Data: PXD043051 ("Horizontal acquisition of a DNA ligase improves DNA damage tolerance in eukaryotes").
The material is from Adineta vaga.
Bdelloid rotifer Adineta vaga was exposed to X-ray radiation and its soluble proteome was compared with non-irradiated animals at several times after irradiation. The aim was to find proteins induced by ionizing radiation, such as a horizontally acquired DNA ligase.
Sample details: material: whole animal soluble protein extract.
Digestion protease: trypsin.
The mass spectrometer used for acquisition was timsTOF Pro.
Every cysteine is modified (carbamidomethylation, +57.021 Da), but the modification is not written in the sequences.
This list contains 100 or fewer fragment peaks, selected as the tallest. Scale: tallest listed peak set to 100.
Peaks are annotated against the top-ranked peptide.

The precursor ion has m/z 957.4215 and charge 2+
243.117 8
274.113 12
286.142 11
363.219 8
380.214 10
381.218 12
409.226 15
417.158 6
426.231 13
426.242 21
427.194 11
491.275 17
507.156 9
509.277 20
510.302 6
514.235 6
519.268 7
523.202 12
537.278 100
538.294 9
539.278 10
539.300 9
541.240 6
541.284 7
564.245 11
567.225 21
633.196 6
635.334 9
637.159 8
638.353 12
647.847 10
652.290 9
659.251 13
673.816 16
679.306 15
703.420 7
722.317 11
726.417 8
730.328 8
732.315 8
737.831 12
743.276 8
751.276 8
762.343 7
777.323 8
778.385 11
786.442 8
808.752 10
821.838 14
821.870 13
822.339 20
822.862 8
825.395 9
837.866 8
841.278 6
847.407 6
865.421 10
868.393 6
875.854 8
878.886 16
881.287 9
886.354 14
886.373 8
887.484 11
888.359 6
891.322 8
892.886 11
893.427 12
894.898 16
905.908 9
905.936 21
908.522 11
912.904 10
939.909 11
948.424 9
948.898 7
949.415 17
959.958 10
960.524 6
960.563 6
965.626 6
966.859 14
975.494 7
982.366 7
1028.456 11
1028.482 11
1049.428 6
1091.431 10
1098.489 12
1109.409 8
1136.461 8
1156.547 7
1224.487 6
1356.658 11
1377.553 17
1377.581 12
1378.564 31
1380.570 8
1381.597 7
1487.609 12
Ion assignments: y3 +AYK 381.22, y4 +C 541.24, y7 +CQG 886.35, y8 +Y 1049.43, y9 +S 1136.46, y12 +PGS 1377.55, y14++ +HQ 821.84, b4 409.23, b5 +Q 537.28, b8 +PGS 778.39, b9 +S 865.42, b10 +Y 1028.48, y13-H2O 1487.61, b5-H2O 519.27, b9-H2O 847.41, b16-NH3++ 875.85, p-H2O++ 948.42, p-NH3++ 948.90, int. QGCA 417.16, y14++ isotope 822.34
Possible peptides: {"GTIHQPGSSYCQGCAYK": "99%"}
Mods: only the fixed ones | Molecular formula: C80H120N24O27S2 | Intensity explained: 26% | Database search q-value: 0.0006 | Order taken from the database: G1-I3, P6-S8, C11-G13, A15-K17